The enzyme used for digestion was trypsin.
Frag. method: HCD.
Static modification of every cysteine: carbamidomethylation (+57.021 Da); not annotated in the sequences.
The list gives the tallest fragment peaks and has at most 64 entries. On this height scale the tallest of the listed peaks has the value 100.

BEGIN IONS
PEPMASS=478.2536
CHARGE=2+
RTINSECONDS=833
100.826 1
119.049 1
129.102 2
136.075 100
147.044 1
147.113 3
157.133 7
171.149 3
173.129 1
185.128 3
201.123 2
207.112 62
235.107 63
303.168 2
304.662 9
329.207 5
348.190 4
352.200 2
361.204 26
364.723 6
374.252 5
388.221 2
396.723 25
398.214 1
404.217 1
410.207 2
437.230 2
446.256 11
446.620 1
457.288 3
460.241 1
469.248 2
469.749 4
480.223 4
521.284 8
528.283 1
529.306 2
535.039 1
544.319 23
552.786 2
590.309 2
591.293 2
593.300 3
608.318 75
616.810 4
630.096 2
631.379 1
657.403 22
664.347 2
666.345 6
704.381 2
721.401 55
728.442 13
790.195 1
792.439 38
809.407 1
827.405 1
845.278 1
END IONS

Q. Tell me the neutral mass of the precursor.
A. Computed: 954.493 Da. Method: (m/z − 1.00728) × 2.

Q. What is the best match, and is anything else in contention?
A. YAISM(+15.99)ARK (secure)

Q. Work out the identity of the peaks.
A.
  129.102 y1-H2O
  136.075 immonium Y
  147.113 y1
  157.133 int(AI-CO)
  173.129 int(IS-CO)
  185.128 int(AI)
  201.123 int(IS)
  207.112 a2
  235.107 b2
  304.662 y5²⁺
  329.207 y6-CH4SO²⁺
  348.190 b3
  352.200 y6-H2O²⁺
  361.204 y6²⁺
  364.723 y7-CH4SO²⁺
  374.252 y3
  396.723 y7²⁺
  446.256 parent-CH4SO²⁺
  457.288 y4-CH4SO
  469.248 parent-H2O²⁺
  521.284 y4
  544.319 y5-CH4SO
  590.309 y5-H2O
  591.293 y5-NH3
  608.318 y5
  657.403 y6-CH4SO
  704.381 y6-NH3
  721.401 y6
  728.442 y7-CH4SO
  792.439 y7

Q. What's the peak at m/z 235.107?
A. m/z 235.107 = b2; the first 2 residues (YA), charge 1+.

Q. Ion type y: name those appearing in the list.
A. y1, y3, y4, y5, y6 and y7.

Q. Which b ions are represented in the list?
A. b2 and b3.

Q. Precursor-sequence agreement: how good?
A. theoretical_mz=478.2551; error=-3.2 ppm.